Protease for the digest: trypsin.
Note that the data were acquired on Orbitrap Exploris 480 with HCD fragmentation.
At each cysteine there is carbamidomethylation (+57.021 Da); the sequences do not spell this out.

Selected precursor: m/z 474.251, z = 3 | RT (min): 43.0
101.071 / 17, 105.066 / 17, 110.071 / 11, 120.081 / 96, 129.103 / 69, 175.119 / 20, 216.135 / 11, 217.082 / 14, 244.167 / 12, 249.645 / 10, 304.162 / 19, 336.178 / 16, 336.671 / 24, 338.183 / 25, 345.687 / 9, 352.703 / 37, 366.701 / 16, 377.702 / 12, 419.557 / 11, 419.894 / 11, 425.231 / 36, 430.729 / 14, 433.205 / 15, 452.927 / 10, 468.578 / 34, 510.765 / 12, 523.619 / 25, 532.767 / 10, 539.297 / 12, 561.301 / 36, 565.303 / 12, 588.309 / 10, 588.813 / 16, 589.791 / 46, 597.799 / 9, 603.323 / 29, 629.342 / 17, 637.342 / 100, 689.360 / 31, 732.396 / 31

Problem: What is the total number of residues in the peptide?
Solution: Number of residues: 11.

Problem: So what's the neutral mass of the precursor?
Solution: M = (m/z − 1.00728) × 3 = 1419.731 Da.

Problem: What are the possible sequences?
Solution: FPRPPHQKEER (prob. 90%)

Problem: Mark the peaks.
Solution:
* 637.342 = y10^2
* 120.081 = F immonium
* 425.231 = y10^3
* 561.301 = y4
* 468.578 = prec-NH3^3
* 689.360 = y5
* 732.396 = b6
* 336.671 = y5-NH3^2
* 175.119 = y1
* 304.162 = y2
* 101.071 = Q immonium
* 336.178 = y5-H2O^2
* 366.701 = b6^2
* 588.813 = y9^2
* 433.205 = y3
* 430.729 = b7^2
* 510.765 = y8^2
* 110.071 = H immonium
* 249.645 = b4^2